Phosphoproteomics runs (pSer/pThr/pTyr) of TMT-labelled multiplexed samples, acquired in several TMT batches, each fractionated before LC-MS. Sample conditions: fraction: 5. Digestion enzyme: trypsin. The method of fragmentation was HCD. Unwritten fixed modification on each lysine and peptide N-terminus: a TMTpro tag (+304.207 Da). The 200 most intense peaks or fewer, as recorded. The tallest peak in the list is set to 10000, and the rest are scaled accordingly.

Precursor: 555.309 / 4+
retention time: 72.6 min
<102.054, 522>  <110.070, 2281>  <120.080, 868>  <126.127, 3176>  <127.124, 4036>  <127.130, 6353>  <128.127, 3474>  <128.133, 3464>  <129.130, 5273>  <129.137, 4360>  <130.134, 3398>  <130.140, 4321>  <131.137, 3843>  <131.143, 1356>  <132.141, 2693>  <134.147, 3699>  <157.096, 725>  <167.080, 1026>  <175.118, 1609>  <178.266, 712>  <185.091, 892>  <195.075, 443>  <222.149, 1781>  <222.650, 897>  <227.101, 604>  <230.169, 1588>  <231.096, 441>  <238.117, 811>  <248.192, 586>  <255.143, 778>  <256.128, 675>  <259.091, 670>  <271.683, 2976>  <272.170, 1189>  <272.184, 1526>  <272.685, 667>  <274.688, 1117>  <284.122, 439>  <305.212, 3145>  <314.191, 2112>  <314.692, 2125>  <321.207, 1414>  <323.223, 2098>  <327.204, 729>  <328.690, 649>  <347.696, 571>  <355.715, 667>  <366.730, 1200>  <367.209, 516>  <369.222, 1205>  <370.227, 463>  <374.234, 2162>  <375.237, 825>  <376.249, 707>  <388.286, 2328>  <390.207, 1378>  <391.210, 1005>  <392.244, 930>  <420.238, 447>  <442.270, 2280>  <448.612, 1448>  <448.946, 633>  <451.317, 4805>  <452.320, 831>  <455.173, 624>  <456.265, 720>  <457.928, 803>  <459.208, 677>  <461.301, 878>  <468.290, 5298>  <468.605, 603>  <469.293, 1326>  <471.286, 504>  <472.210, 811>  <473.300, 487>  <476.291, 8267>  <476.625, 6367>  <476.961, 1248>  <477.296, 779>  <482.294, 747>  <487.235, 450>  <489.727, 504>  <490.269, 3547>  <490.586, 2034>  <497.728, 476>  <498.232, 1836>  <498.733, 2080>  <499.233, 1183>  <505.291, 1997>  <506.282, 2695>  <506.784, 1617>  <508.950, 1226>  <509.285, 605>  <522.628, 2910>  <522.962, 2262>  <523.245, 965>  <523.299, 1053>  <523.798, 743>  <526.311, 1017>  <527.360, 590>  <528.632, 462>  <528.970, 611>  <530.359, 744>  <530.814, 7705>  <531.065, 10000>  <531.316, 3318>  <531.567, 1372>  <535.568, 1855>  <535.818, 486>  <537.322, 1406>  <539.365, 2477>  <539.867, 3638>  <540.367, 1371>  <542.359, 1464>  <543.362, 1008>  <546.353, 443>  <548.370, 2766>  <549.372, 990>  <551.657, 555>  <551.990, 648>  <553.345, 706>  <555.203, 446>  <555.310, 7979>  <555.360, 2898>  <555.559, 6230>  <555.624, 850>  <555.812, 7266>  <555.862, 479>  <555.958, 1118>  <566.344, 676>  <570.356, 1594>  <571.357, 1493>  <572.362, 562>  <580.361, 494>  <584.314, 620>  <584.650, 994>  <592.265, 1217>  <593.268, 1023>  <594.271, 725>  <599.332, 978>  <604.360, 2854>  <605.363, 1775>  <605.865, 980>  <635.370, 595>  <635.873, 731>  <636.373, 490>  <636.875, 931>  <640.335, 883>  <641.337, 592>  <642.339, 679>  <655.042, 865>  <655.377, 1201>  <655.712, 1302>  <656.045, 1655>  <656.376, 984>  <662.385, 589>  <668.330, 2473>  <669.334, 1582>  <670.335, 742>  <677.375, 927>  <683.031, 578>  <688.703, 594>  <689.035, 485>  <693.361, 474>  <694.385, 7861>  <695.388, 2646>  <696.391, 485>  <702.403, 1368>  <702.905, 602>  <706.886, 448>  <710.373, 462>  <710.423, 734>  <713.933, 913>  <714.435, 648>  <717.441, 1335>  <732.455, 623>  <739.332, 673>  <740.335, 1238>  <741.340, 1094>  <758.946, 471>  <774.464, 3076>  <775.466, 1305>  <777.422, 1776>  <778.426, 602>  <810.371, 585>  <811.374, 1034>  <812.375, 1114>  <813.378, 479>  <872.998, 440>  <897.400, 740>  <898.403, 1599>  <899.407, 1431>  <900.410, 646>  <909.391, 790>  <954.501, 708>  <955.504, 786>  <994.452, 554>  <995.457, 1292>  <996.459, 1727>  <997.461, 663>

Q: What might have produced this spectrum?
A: AEVLGHKT[Phospho]PEPVPR (99%)

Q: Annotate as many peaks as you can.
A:
m/z 102.054: imm(E)
m/z 110.070: imm(H)
m/z 126.127: tag reporter
m/z 127.124: tag reporter
m/z 127.130: tag reporter
m/z 128.127: tag reporter
m/z 128.133: tag reporter
m/z 129.130: tag reporter
m/z 129.137: tag reporter
m/z 130.134: tag reporter
m/z 130.140: tag reporter
m/z 131.137: tag reporter
m/z 131.143: tag reporter
m/z 132.141: tag reporter
m/z 134.147: tag reporter
m/z 175.118: y1+
m/z 255.143: y2-NH3+
m/z 272.170: y2+
m/z 305.212: whole tag
m/z 347.696: y6++
m/z 376.249: b1+
m/z 448.612: b7+++
m/z 448.946: b7+++ M+1
m/z 456.265: b6++
m/z 468.290: y4+
m/z 469.293: y4+ M+1
m/z 505.291: b2+
m/z 508.950: b8+++
m/z 509.285: b8+++ M+1
m/z 530.814: p-H3PO4++++
m/z 531.065: p-H3PO4++++ M+1
m/z 531.316: p-H3PO4++++ M+2
m/z 531.567: p-H3PO4++++ M+3
m/z 555.310: p++++
m/z 555.559: p++++ M+1
m/z 555.812: p++++ M+2
m/z 584.314: b10+++
m/z 584.650: b10+++ M+1
m/z 604.360: b3+
m/z 605.363: b3+ M+1
m/z 694.385: y6+
m/z 695.388: y6+ M+1
m/z 696.391: y6+ M+2
m/z 702.403: y10-H3PO4++
m/z 702.905: y10-H3PO4++ M+1
m/z 713.933: b8-H3PO4++
m/z 714.435: b8-H3PO4++ M+1
m/z 717.441: b4+
m/z 758.946: y11-H3PO4++
m/z 774.464: b5+
m/z 775.466: b5+ M+1
m/z 777.422: y7-H3PO4+
m/z 778.426: y7-H3PO4+ M+1
m/z 872.998: y13-H3PO4++

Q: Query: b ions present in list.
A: b1, b2, b3, b4, b5, b6, b7, b8 and b10.